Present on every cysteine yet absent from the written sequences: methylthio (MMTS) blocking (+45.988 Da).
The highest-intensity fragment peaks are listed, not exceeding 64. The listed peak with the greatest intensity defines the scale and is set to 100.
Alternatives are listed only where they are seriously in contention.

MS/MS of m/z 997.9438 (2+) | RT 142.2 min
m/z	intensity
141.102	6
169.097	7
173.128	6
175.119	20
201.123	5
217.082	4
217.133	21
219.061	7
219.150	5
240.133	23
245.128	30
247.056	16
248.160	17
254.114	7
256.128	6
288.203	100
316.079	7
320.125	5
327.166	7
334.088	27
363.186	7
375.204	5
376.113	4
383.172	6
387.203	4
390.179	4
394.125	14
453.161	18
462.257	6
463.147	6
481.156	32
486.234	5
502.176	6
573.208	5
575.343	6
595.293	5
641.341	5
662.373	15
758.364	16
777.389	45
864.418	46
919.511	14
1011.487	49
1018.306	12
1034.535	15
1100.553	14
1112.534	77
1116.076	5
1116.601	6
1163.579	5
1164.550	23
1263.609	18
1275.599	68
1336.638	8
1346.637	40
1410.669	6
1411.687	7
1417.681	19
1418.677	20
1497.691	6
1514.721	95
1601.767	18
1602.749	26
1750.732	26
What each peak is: y1 +R 175.12, y2 +L 288.20, y6 777.39, y7 +S 864.42, y8 +F 1011.49, y9 +T 1112.53, y10 +Y 1275.60, y11 +A 1346.64, y12 +A 1417.68, y13 +P 1514.72, y14 +S 1601.77, b2 +FP 245.13, b3 +C 394.13, b4 +S 481.16, y13-17 1497.69, b3-18 376.11, b4-18 463.15, a2 217.13, a4 453.16, internal PA-28 141.10, internal PA 169.10, internal PC-28 219.06, internal PAA 240.13, internal PC 247.06, internal SPA 256.13, internal PCS-18 316.08, internal SPAA 327.17, internal PCS 334.09, internal PCSPA 502.18, y12 iso1 1418.68
Proposed sequence: FPCSPAAYTFSPNYDLR - 99%
Modified residues: only the fixed ones; Explained intensity: 72%; Bonds covered: 12 of 16; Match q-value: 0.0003; Protein's organism: Homo sapiens; Observed mass: 1993.873 Da; Order taken from the database: F1-P2, P12-D15

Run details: Material from Homo sapiens was analysed. Experimental condition: strain: HEK293T; material: cells (anti-FLAG immunoprecipitate); treatment: empty vector control; time: 48 h after transfection; extract: glycine eluate, trypsin digest. Proteolysis was carried out with trypsin. Acquisition details: instrument Q Exactive, fragmentation HCD.